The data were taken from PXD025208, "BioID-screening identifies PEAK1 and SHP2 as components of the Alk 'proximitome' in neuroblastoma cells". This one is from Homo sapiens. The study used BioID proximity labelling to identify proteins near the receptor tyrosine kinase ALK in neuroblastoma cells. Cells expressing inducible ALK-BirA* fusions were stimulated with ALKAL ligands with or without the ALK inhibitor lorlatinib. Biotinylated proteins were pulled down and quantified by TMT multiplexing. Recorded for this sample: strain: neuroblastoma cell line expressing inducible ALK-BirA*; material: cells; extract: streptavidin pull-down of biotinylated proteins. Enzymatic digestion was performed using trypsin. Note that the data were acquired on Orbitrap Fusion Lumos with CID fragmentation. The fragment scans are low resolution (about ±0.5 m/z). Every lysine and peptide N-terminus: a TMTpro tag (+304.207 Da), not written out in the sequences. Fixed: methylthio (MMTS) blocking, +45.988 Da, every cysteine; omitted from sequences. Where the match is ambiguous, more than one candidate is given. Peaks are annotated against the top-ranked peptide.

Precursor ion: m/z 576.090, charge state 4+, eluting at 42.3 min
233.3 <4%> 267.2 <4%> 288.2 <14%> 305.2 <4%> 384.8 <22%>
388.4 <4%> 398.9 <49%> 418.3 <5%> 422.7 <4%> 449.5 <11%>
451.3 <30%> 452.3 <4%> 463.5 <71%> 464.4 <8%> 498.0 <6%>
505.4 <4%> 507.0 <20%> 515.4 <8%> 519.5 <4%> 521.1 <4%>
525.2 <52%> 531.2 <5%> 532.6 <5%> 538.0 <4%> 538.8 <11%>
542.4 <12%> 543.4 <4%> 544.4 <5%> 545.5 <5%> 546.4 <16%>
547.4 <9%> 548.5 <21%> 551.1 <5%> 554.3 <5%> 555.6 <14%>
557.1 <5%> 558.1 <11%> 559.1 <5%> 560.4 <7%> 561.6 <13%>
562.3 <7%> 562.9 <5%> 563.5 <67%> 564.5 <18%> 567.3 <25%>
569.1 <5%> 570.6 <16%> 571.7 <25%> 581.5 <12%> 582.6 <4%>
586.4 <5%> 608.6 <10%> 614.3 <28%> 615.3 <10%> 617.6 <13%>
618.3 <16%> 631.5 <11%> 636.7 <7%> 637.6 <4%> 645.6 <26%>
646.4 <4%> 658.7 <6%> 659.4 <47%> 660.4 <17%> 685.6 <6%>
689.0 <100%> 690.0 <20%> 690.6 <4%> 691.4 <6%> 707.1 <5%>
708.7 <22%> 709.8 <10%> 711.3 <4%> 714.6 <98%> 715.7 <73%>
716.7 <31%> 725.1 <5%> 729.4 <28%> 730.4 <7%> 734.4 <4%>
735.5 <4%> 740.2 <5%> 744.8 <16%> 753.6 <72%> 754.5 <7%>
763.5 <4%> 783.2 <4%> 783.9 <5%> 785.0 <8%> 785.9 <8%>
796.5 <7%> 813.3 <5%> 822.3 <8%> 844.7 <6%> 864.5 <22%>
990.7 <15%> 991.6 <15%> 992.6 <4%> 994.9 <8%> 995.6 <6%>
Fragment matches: 451.3 -> y1 | 614.3 -> y2 | 729.4 -> y3 | 581.5 -> y4^2 | 645.6 -> y5^2 | 689.0 -> y6^2 | 753.6 -> y7^2 | 548.5 -> y8^3 | 418.3 -> b1 | 546.4 -> b2 | 659.4 -> b3 | 796.5 -> b4 | 398.9 -> b4^2 | 463.5 -> b5^2 | 507.0 -> b6^2 | 525.2 -> b8^3 | 563.5 -> b9^3 | 631.5 -> a3 | 571.7 -> precursor-18^4 | 452.3 -> y1 13C | 615.3 -> y2 13C | 660.4 -> b3 13C | 730.4 -> y3 13C
Candidates, best first:
#1 LQLHESQKDYK, high
Modifications: only the fixed ones; Chemical formula: C85[13C]21H172N20[15N]6O29; Theoretical neutral mass: 2300.3310 Da; Bonds covered: 10 of 10; Protein: Src substrate cortactin (CTTN, Q14247); Residues: 256-266; Observed mass: 2300.331 Da